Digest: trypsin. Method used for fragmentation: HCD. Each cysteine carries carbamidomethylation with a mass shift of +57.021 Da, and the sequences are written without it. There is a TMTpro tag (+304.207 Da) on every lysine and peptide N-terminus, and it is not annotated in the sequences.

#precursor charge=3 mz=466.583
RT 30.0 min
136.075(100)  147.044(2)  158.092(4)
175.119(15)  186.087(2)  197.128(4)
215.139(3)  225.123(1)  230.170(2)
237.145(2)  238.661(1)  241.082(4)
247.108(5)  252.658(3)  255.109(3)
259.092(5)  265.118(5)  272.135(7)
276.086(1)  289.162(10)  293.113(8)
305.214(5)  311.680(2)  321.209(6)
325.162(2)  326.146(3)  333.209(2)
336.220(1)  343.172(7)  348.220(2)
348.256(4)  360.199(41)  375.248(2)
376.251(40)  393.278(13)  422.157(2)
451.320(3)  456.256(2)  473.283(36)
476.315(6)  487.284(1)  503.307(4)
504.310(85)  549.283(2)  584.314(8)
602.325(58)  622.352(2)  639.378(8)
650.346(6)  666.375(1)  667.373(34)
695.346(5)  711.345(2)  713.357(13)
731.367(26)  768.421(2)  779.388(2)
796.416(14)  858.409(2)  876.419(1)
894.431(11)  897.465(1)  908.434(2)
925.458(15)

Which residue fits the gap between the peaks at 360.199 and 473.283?
The observed gap, 113.084, agrees with the residue mass of leucine or isoleucine (L/I), 113.084.

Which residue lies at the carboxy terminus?
R = arginine.

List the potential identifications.
- AQYEEIANR [very high]

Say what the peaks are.
  136.075 immonium Y
  504.310 b(2)
  602.325 y(5)
  360.199 y(3)
  376.251 b(1)
  473.283 y(4)
  667.373 b(3)
  731.367 y(6)
  925.458 b(5)
  175.119 y(1)
  796.416 b(4)
  713.357 y(6)-H2O
  894.431 y(7)
  289.162 y(2)
  639.378 a(3)
  584.314 y(5)-H2O
  293.113 int YE
  272.135 y(2)-NH3
  343.172 y(3)-NH3
  476.315 a(2)
  650.346 b(3)-NH3
  305.214 whole tag
  265.118 int YE-CO
  259.092 int EE
  241.082 int EE-H2O
  348.256 a(1)
  158.092 y(1)-NH3
  237.145 y(4)²⁺
  908.434 b(5)-NH3
  779.388 b(4)-NH3
  186.087 int AN
  768.421 a(4)
  456.256 y(4)-NH3
  422.157 int YEE
  487.284 b(2)-NH3
  897.465 a(5)
  876.419 y(7)-H2O

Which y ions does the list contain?
y1, y2, y3, y4, y5, y6 and y7.

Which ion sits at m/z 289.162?
That peak, m/z 289.162, is y(2): the last 2 residues (NR), charge 1+.